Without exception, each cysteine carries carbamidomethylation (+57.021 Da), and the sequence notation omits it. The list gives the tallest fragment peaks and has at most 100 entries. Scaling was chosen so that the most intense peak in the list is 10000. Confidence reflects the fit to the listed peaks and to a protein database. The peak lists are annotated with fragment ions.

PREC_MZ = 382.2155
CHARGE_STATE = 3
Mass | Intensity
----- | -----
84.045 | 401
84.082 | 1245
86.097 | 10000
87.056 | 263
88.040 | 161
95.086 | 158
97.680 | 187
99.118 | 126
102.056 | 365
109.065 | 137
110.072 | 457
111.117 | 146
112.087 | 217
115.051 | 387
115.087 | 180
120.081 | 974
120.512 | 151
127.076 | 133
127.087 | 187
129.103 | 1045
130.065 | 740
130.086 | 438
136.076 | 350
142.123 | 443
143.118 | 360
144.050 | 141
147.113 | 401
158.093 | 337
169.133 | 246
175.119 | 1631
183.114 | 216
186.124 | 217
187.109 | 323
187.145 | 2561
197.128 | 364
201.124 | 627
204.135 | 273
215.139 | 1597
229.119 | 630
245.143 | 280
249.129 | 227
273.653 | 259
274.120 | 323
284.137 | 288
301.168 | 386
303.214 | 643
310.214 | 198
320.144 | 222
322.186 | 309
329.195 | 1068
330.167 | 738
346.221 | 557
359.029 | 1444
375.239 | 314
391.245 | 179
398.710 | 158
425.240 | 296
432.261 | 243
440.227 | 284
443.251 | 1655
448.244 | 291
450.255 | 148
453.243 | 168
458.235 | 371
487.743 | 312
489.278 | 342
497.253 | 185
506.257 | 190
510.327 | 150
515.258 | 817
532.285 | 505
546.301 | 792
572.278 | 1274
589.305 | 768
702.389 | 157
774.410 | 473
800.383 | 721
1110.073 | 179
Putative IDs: none found

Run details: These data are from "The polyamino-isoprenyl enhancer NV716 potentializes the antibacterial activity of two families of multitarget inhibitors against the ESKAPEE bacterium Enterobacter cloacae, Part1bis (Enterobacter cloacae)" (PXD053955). Sample source (organism): Enterobacter cloacae. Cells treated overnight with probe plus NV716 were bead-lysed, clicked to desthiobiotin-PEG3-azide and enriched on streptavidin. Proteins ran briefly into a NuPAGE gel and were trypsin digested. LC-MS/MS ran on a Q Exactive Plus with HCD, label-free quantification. Sample conditions: strain: ATCC 23355; material: cell lysate; extract: streptavidin enrichment of click-labelled proteins. Proteolysis: trypsin. Measurements were performed with Q Exactive Plus as the instrument. Note that fragments of known charge are reported as if singly charged.